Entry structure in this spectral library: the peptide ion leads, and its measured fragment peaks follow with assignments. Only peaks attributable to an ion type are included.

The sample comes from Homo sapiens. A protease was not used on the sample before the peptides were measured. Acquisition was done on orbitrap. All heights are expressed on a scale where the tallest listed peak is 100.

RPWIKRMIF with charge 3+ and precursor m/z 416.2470
120.081; I=46 [F immonium]
159.092; I=5 [W immonium]
166.087; I=28 [y1]
211.619; I=4 [b3-18^2]
254.162; I=14 [b2]
419.264; I=19 [b6^2]
440.241; I=30 [b3]
541.329; I=7 [b8^2]
545.815; I=6 [y8^2]
566.313; I=8 [y4]
694.410; I=45 [y5]
968.563; I=23 [b7]
1246.724; I=100 [parent]
Probability correct: 99%

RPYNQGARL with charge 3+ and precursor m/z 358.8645
84.045; I=4 [Q-17 immonium]
86.097; I=37 [L/I immonium]
87.056; I=3 [N immonium]
101.072; I=3 [Q immonium]
112.087; I=3 [R-17 immonium]
132.102; I=3 [y1]
136.076; I=100 [Y immonium]
254.162; I=17 [b2]
288.205; I=6 [y2]
416.263; I=12 [y4]
417.225; I=5 [b3]
527.296; I=3 [y5-17]
531.268; I=4 [b4]
544.320; I=3 [y5]
Probability correct: 99%